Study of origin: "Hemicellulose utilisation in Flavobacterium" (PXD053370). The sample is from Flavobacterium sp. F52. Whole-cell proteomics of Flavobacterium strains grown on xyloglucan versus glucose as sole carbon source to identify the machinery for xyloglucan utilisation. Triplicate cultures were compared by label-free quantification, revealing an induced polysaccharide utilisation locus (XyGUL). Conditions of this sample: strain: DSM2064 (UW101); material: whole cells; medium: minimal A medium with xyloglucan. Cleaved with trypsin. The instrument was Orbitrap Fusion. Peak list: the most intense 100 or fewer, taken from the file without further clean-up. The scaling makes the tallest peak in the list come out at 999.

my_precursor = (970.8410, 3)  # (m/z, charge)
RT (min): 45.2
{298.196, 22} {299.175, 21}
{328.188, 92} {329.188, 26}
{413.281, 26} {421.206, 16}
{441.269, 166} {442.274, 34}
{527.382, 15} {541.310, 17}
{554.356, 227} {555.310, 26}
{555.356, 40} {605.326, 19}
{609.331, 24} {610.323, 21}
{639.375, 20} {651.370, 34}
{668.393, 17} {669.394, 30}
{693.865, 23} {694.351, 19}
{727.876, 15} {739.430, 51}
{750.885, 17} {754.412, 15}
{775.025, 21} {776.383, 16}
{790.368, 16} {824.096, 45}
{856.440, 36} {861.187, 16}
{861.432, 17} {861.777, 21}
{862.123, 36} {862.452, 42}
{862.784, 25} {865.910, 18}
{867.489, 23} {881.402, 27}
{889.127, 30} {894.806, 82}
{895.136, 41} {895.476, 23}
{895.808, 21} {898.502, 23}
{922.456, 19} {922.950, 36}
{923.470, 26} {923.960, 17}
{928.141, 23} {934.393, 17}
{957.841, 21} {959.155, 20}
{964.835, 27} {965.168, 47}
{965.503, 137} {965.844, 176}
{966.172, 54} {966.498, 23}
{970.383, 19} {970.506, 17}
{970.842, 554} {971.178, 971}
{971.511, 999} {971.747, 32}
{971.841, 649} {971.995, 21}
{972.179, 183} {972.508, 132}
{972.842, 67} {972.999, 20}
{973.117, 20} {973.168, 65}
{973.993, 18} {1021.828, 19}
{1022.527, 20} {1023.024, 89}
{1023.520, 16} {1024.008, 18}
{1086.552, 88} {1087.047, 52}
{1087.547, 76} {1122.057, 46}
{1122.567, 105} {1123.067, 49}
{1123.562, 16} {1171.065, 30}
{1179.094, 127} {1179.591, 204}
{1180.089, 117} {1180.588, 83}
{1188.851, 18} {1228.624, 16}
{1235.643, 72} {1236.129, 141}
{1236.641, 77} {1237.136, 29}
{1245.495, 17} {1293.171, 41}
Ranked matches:
#1 LDVLLNAQTVDALSALIHEDNAYNIGK, high
Mass error: -4.2 ppm
Share of listed intensity explained: 74%
Cleavages seen: 9 of 26
Protein match: Elongation factor 4 (lepA, A0A444W0P5)
Location: 485-511
Measured neutral mass: 2909.501 Da
Fragment assignments: 971.511 [parent^3+ M+2], 971.178 [parent^3+ M+1], 971.841 [parent^3+ M+3], 970.842 [parent^3+], 554.356 [b5], 1179.591 [y22^2+ M+1], 965.844 [parent-18^3+ M+3], 441.269 [b4], 965.503 [parent-18^3+ M+2], 1179.094 [y22^2+], 1180.089 [y22^2+ M+2], 1122.567 [y21^2+ M+1], 328.188 [b3], 1086.552 [y20^2+], 1180.588 [y22^2+ M+3], 894.806 [y25^3+], 1087.547 [y20^2+ M+2], 1235.643 [y23^2+], 1087.047 [y20^2+ M+1], 739.430 [b7], 1123.067 [y21^2+ M+2], 965.168 [parent-18^3+ M+1], 1122.057 [y21^2+], 895.136 [y25^3+ M+1], 555.356 [b5 M+1], 856.440 [y16-17^2+], 922.950 [y17^2+ M+1], 442.274 [b4 M+1], 651.370 [b6-17], 964.835 [parent-18^3+], 329.188 [b3 M+1], 693.865 [y12^2+], 867.489 [b8], 895.476 [y25^3+ M+2], 895.808 [y25^3+ M+3], 1022.527 [y19^2+], 922.456 [y17^2+], 668.393 [b6], 1123.562 [y21^2+ M+3]